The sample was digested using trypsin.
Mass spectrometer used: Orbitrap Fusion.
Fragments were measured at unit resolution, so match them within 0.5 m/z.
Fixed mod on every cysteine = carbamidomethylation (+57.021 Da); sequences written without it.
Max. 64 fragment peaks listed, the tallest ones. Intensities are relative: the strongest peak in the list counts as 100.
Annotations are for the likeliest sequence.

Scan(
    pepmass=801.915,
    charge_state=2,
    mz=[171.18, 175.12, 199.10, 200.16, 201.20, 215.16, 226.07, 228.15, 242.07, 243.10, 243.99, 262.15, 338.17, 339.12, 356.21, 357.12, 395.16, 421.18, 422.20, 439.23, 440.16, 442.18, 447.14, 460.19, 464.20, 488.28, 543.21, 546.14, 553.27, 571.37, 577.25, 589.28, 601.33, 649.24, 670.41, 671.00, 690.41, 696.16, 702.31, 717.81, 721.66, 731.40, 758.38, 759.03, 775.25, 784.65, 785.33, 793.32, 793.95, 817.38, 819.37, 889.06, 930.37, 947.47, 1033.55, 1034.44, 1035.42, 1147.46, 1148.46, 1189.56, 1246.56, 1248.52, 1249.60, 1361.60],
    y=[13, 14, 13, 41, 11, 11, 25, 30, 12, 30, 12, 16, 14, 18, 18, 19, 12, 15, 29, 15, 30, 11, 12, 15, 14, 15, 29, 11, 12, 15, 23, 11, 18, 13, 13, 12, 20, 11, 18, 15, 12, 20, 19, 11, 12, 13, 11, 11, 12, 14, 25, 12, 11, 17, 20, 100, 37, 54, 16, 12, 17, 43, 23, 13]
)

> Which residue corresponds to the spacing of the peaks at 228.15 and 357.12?
The difference is 128.97, which corresponds to glutamate (E), residue mass 129.04.

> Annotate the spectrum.
262.15,y2 +DK
488.28,y4 +IL
601.33,y5 +L
817.38,y7 +SE
1033.55,y9 +TD
1246.56,y11 +NV
228.15,b2 +NL
357.12,b3 +E
339.12,b3-H2O
553.27,b5-NH3
200.16,a2

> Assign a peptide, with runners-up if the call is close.
NLENVTDSELILDK
Reliability: fairly confident, 95%
Other candidates: none

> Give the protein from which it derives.
Methyl-accepting chemotaxis sensory transducer (Tery_3246, Q10ZG4), residues 144 to 157.